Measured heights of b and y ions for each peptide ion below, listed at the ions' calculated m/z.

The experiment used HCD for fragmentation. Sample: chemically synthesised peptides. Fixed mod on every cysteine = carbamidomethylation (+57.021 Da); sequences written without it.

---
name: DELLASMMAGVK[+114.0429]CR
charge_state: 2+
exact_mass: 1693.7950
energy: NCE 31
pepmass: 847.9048
mass_to_charge: [175.12, 245.08, 335.15, 358.16, 468.23, 471.24, 533.75, 542.28, 577.29, 612.79, 629.31, 669.33, 676.36, 733.38, 760.35, 804.41, 891.40, 935.45, 962.43, 1066.50, 1153.53, 1224.56, 1337.65, 1450.73]
i: [6, 85, 11, 100, 1, 29, 2, 13, 28, 3, 9, 5, 8, 61, 3, 60, 2, 63, 2, 36, 78, 65, 13, 1]
assignment: ["y1", "b2", "y2", "b3", "y7^2", "b4", "y8^2", "b5", "y3", "y10^2", "b6", "y11^2", "y4", "y5", "b7", "y6", "b8", "y7", "b9", "y8", "y9", "y10", "y11", "y12"]

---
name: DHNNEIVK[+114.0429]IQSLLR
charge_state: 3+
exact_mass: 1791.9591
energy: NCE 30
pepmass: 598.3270
mass_to_charge: [175.12, 253.09, 288.20, 305.61, 308.69, 362.16, 365.23, 367.14, 401.29, 481.18, 486.30, 488.32, 532.76, 535.84, 610.22, 616.38, 713.92, 723.31, 729.46, 770.94, 822.37, 971.60, 1064.51, 1070.67, 1177.60, 1183.75]
i: [14, 20, 9, 5, 2, 4, 4, 5, 9, 8, 28, 51, 13, 17, 57, 100, 4, 59, 92, 4, 58, 37, 8, 12, 2, 2]
assignment: ["y1", "b2", "y2", "b5^2", "y5^2", "b6^2", "y6^2", "b3", "y3", "b4", "y7^2", "y4", "b8^2", "y8^2", "b5", "y5", "y11^2", "b6", "y6", "y12^2", "b7", "y7", "b8", "y8", "b9", "y9"]

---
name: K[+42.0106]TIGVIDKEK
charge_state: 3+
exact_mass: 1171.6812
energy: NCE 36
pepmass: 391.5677
mass_to_charge: [147.11, 272.16, 276.16, 385.24, 404.25, 442.27, 519.28, 541.33, 632.36, 731.43, 788.45]
i: [31, 65, 67, 17, 75, 44, 100, 5, 61, 9, 60]
assignment: ["y1", "b2", "y2", "b3", "y3", "b4", "y4", "b5", "y5", "y6", "y7"]

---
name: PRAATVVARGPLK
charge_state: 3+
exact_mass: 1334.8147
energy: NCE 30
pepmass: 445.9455
mass_to_charge: [147.11, 249.15, 254.16, 260.20, 298.68, 321.21, 348.21, 370.74, 396.24, 414.27, 461.78, 490.29, 497.28, 538.82, 570.37, 595.36, 596.35, 641.41, 695.42, 740.48, 766.46, 839.55]
i: [45, 3, 5, 7, 3, 1, 2, 10, 3, 4, 9, 37, 25, 8, 4, 100, 43, 24, 3, 19, 1, 2]
assignment: ["y1", "b5^2", "b2", "y2", "b6^2", "y6^2", "b7^2", "y7^2", "b4", "y4", "b9^2", "b10^2", "b5", "b11^2", "y5", "b12^2", "b6", "y6", "b7", "y7", "b8", "y8"]

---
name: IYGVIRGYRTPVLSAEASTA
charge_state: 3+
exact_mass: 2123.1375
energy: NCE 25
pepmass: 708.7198
mass_to_charge: [191.10, 277.15, 278.13, 549.25, 688.40, 744.94, 788.45, 823.97, 888.49, 895.99, 922.51, 924.01, 924.50, 967.53, 1006.03, 1018.05]
i: [53, 6, 9, 3, 5, 17, 14, 35, 81, 5, 6, 92, 100, 83, 11, 13]
assignment: ["y2", "b2", "y3", "y6", "b12^2", "b13^2", "b14^2", "b15^2", "b16^2", "y17^2", "b8", "b17^2", "y18^2", "b18^2", "y19^2", "b19^2"]

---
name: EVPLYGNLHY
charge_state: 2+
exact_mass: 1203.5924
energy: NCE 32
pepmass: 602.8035
mass_to_charge: [182.08, 229.12, 319.14, 326.17, 383.68, 432.22, 440.22, 488.75, 546.27, 603.29, 766.35, 879.44, 976.49]
i: [7, 10, 39, 2, 1, 6, 3, 69, 5, 39, 100, 39, 46]
assignment: ["y1", "b2", "y2", "b3", "y6^2", "y3", "y7^2", "y8^2", "y4", "y5", "y6", "y7", "y8"]

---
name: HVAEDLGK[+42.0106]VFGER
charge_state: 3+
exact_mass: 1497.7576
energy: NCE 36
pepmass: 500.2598
mass_to_charge: [175.12, 237.13, 254.63, 304.16, 308.17, 361.18, 437.21, 508.25, 552.24, 607.32, 665.33, 722.35, 777.43, 834.45, 892.45, 991.52]
i: [25, 37, 3, 4, 9, 36, 12, 100, 40, 84, 20, 12, 11, 20, 17, 1]
assignment: ["y1", "b2", "y4^2", "y2", "b3", "y3", "b4", "y4", "b5", "y5", "b6", "b7", "y6", "y7", "b8", "b9"]

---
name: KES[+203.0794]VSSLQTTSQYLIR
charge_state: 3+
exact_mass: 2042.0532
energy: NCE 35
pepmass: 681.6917
mass_to_charge: [175.12, 258.14, 288.20, 401.29, 564.35, 582.29, 676.33, 692.41, 748.41, 779.44, 880.49, 981.54, 1109.59, 1222.68, 1309.71, 1396.74, 1495.81]
i: [56, 31, 19, 17, 35, 3, 3, 26, 5, 70, 52, 100, 92, 39, 42, 74, 11]
assignment: ["y1", "b2", "y2", "y3", "y4", "b9^2", "b11^2", "y5", "y13^2", "y6", "y7", "y8", "y9", "y10", "y11", "y12", "y13"]

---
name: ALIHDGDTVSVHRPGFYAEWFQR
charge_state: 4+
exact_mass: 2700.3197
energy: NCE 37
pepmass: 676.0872
mass_to_charge: [175.12, 185.13, 303.18, 412.20, 435.27, 450.25, 550.30, 636.33, 689.34, 722.35, 728.86, 765.37, 778.40, 797.39, 802.05, 823.39, 836.40, 846.92, 851.94, 890.44, 922.46, 933.47, 939.97, 990.50, 999.47, 1009.49, 1076.52, 1134.04, 1146.54, 1203.56, 1300.61]
i: [43, 21, 13, 3, 12, 35, 12, 60, 9, 28, 13, 37, 6, 55, 9, 26, 28, 19, 8, 100, 4, 5, 14, 9, 9, 6, 11, 14, 12, 5, 33]
assignment: ["y1", "b2", "y2", "b8^2", "b4", "y3", "b5", "y4", "b19^3", "b7", "y11^2", "y5", "b15^2", "y12^2", "y20^3", "b8", "y6", "y13^2", "b16^2", "y14^2", "b9", "b17^2", "y15^2", "y16^2", "y7", "b10", "y18^2", "y19^2", "y8", "y9", "y10"]

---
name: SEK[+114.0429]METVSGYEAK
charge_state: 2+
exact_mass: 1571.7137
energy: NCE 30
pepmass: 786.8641
mass_to_charge: [147.11, 217.08, 218.15, 347.19, 459.22, 460.21, 510.26, 567.28, 590.26, 654.31, 678.83, 719.30, 743.35, 753.38, 820.35, 854.43, 919.42, 983.47, 1114.51, 1226.54, 1355.58, 1356.65]
i: [10, 7, 24, 15, 70, 8, 7, 23, 18, 62, 56, 8, 2, 27, 6, 60, 5, 93, 100, 2, 3, 9]
assignment: ["y1", "b2", "y2", "y3", "b3", "b7^2", "y4", "y5", "b4", "y6", "y11^2", "b5", "y12^2", "y7", "b6", "y8", "b7", "y9", "y10", "b10", "b11", "y11"]